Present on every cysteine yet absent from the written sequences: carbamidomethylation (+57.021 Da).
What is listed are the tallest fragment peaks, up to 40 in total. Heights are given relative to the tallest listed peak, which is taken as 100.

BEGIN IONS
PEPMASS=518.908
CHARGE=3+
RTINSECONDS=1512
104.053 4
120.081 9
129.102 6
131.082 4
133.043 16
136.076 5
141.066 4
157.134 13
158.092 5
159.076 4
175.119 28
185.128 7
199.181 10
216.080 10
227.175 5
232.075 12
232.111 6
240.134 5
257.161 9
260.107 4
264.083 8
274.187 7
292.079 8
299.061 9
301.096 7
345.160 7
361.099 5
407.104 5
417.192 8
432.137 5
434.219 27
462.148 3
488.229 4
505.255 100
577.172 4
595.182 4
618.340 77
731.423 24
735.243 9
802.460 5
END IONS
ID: CMSTS(+27.99)ASALLACVR
Conf.: leaning
Lower-ranked matches: CMS(+27.99)TSASALLACVR (doubtful); CMST(+27.99)SASALLACVR (doubtful)
The doubt is over which residue is modified.
Annotation for the leading candidate:
mz,ion
175.119,y1+
274.187,y2+
434.219,y3+
505.255,y4+
618.340,y5+
731.423,y6+
802.460,y7+
292.079,b2+
595.182,b5+
158.092,y1-NH3+
257.161,y2-NH3+
417.192,y3-NH3+
488.229,y4-NH3+
361.099,b3-H2O+
462.148,b4-H2O+
577.172,b5-H2O+
735.243,b7-H2O+
133.043,a1+
264.083,a2+
131.082,internal AS-CO
141.066,internal AS-H2O
157.134,internal AL-CO
159.076,internal AS
185.128,internal AL
199.181,internal LL-CO
227.175,internal LL
232.075,internal AC
232.111,internal CV-CO
260.107,internal CV
345.160,internal LAC
104.053,immonium M

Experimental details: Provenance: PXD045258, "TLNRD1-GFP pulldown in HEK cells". The sample is from Homo sapiens. Sample details: strain: HEK293T; material: cell lysate; genotype: transient expression of GFP-TLNRD1; treatment: GFP-TLNRD1 bait; medium: DMEM with 10% fetal bovine serum; extract: GFP-Trap pulldown. Peptides were produced with trypsin as the protease. Precursors were fragmented using HCD; instrument: Orbitrap Fusion Lumos.